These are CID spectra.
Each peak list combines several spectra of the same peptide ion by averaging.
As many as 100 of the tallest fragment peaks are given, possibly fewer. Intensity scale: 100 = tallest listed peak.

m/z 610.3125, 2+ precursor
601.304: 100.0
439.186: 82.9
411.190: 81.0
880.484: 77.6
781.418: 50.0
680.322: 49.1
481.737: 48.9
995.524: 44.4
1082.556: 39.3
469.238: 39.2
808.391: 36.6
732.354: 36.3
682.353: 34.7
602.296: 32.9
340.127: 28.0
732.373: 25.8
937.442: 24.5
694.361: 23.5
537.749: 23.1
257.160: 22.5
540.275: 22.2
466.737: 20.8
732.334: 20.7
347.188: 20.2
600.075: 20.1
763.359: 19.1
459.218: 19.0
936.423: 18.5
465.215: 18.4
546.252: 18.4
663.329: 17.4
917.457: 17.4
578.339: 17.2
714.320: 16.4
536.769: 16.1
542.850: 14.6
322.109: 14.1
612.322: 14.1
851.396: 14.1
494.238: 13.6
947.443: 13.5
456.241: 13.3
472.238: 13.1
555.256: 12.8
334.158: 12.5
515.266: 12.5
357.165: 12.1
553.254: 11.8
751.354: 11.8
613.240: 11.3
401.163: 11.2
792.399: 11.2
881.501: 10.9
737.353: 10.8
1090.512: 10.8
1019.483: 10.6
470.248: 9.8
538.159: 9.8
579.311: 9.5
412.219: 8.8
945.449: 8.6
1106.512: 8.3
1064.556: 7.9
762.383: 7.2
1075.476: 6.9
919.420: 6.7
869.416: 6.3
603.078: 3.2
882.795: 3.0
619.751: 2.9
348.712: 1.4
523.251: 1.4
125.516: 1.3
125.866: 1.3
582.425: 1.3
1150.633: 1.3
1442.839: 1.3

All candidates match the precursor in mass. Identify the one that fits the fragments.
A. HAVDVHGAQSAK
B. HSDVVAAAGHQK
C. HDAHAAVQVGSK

Best fit: B

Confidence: 0.99
Identified fragments: y3 (412.22) | y4 (469.24) | y5 (540.28) | y7 (682.35) | y8 (781.42) | y9 (880.48) | y10 (995.52) | y11 (1082.56) | b3 (340.13) | b4 (439.19) | b7 (680.32) | b8 (751.35) | b9 (808.39) | b10 (945.45) | y2-18 (257.16) | y5-17 (523.25) | y11-18 (1064.56) | b3-18 (322.11) | a4 (411.19) | precursor-18^2 (601.30) | y4+i (470.25) | y9+i (881.50)